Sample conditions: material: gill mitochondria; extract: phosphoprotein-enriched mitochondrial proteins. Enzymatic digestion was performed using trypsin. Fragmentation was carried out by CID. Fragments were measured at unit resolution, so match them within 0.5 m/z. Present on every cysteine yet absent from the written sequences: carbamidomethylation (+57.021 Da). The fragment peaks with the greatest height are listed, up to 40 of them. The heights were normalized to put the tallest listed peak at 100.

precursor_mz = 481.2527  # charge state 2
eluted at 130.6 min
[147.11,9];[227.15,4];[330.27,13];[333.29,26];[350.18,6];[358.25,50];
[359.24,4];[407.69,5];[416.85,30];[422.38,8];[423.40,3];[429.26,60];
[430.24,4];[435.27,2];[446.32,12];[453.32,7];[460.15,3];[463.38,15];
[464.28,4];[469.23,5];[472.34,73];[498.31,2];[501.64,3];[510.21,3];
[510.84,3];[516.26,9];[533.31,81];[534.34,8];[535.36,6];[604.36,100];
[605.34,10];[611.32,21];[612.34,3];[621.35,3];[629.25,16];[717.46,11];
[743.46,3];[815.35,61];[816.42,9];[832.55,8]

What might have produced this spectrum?
[Acetyl]-SDLASLWK, very strong, 99%

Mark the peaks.
147.11 y1, 227.15 b2-H2O, 330.27 a3, 333.29 y2, 358.25 b3, 416.85 y7²⁺, 429.26 b4, 430.24 b4 iso1, 446.32 y3, 472.34 precursor-H2O²⁺, 498.31 b5-H2O, 516.26 b5, 533.31 y4, 534.34 y4 iso1, 604.36 y5, 605.34 y5 iso1, 611.32 b6-H2O, 629.25 b6, 717.46 y6, 815.35 b7, 816.42 b7 iso1, 832.55 y7

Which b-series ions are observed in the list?
b3, b4, b5, b6 and b7.

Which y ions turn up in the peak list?
y1, y2, y3, y4, y5, y6 and y7.